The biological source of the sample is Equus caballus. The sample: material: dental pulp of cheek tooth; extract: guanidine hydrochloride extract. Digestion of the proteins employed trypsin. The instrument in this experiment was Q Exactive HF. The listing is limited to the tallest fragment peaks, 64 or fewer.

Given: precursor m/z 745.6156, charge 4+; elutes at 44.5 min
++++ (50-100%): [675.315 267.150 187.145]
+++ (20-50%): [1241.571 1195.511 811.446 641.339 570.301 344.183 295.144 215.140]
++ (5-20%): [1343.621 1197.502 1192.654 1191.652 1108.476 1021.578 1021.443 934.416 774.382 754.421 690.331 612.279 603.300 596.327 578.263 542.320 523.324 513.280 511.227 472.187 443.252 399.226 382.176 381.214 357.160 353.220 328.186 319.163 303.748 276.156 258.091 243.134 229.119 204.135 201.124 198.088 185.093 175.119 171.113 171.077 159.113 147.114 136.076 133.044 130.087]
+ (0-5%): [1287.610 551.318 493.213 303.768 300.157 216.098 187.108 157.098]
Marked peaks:
y1-NH3	130.087
immonium Y	136.076
y1	147.114
a2	187.145
internal GSA-H2O	198.088
b2	215.140
internal GSA	216.098
y2	276.156
internal EVV	328.186
b3	344.183
b4	443.252
b5	542.320
y5	603.300
y10-H2O^2	612.279
y6	690.331
y10	1241.571
Peptide: TLEVVSPSQSVTGSAGHTPYYQSPTEEK 90%
Modified residues: none | Bond coverage: 9 of 27 | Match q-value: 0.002 | Taxon: Equus caballus | Residues whose order the peaks leave open: T1-L2, S6-T18, P19-Q22, P24-E26